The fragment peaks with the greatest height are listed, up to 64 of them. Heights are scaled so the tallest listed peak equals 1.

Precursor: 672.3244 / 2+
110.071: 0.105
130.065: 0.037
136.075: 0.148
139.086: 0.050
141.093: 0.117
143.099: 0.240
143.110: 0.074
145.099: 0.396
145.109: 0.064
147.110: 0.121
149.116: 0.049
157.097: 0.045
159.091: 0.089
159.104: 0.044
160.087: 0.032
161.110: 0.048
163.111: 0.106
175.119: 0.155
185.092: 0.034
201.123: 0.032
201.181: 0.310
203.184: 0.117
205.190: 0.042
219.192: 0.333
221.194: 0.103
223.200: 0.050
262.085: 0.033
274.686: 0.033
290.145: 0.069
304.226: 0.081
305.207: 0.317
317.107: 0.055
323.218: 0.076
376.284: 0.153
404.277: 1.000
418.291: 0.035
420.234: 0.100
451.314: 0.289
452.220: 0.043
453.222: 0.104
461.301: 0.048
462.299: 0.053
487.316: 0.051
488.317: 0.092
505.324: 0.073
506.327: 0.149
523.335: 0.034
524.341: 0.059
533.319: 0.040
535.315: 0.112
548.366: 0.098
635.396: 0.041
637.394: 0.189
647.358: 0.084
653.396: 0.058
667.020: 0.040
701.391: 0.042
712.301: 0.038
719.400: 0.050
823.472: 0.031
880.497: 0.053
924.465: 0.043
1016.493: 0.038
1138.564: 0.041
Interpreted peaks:
y1 +K[+304.2054]: 451.314
y2 +W: 637.394
y3 +W: 823.472
y4 +G: 880.497
b3 +SDN: 317.107
Imm-W: 159.091
Possible sequences:
#1 SDNM[+15.9949]GWWK[+304.2054] [favoured]

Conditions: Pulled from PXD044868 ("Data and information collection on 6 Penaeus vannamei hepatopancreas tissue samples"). Organism: Penaeus vannamei. Sample conditions: material: hepatopancreas; treatment: white spot syndrome virus infection; time: 12 h post infection. Protein digestion was performed with trypsin. MS instrument: Q Exactive HF.